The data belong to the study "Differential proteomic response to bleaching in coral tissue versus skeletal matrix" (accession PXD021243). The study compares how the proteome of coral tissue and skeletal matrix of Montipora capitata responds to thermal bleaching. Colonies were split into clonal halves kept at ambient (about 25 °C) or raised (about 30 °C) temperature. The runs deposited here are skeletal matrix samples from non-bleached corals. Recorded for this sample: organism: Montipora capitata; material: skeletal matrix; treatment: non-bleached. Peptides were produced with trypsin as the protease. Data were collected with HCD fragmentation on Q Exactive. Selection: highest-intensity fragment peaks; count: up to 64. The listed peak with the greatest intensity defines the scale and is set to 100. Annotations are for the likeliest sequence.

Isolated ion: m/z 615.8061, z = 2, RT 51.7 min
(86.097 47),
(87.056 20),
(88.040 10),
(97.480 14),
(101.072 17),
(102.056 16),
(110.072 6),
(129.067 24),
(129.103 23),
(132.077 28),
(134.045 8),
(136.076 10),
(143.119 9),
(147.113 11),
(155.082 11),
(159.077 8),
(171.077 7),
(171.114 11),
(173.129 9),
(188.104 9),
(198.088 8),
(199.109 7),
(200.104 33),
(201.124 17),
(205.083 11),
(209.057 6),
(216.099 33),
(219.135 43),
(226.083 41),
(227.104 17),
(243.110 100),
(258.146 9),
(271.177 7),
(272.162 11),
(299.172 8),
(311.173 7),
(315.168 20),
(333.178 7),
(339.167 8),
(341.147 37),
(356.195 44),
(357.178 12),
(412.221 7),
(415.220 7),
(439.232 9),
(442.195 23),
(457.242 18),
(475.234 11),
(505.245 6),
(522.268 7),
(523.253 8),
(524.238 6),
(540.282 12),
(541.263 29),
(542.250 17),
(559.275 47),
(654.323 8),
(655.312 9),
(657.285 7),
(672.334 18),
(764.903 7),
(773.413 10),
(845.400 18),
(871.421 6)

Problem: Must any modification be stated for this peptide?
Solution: No, there is none to report.

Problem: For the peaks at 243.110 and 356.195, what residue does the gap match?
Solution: Gap: 113.085 | Match: leucine or isoleucine (L/I) | Residue mass: 113.084

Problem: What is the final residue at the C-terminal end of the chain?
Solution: V, that is, valine.

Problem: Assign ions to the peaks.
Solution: b2 at 243.110, y5 at 559.275, imm. L/I at 86.097, b3 at 356.195, y2 at 219.135, b2-NH3 at 226.083, internal NPE at 341.147, internal TN at 216.099, b5-NH3 at 541.263, internal TNPE at 442.195, y3-H2O at 315.168, a1 at 87.056, b6 at 672.334, b4 at 457.242, internal PE at 227.104, imm. Q at 101.072, y5-NH3 at 542.250, y2-H2O at 201.124, imm. E at 102.056, b5-H2O at 540.282, b6-NH3 at 655.312, internal TN-CO at 188.104, b4-H2O at 439.232, b6-H2O at 654.323, internal TN-H2O at 198.088, b3-NH3 at 339.167, y3 at 333.178, internal PE-CO at 199.109

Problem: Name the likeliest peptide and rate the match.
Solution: NQLTTNPENTV
Assignment confidence: confident, 99%